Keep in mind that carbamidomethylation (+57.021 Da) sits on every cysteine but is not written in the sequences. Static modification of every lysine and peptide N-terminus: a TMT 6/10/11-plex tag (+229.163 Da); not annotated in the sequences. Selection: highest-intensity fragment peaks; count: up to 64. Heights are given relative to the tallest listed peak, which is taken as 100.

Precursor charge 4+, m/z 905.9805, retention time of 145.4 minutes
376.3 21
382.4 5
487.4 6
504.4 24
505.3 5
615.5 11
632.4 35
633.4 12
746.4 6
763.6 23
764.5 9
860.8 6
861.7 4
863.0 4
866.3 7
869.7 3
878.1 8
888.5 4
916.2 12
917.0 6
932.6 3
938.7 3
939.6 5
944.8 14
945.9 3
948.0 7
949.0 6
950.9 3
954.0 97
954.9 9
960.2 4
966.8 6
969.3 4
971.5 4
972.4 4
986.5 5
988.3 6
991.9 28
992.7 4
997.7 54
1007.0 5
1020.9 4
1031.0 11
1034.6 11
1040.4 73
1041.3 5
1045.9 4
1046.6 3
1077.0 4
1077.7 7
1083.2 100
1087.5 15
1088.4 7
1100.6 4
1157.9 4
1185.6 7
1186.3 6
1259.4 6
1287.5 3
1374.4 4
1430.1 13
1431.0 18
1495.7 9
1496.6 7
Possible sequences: unassigned
Precursor neutral mass: 3619.893 Da

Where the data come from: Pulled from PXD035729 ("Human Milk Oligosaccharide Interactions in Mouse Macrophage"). Sampled organism(s): Mus musculus. Recorded for this sample: strain: RAW 264.7; material: macrophage cells; extract: streptavidin enrichment of probe-crosslinked proteins. The protease used was trypsin. Acquired with CID fragmentation. Fragment tolerance: 0.5 m/z.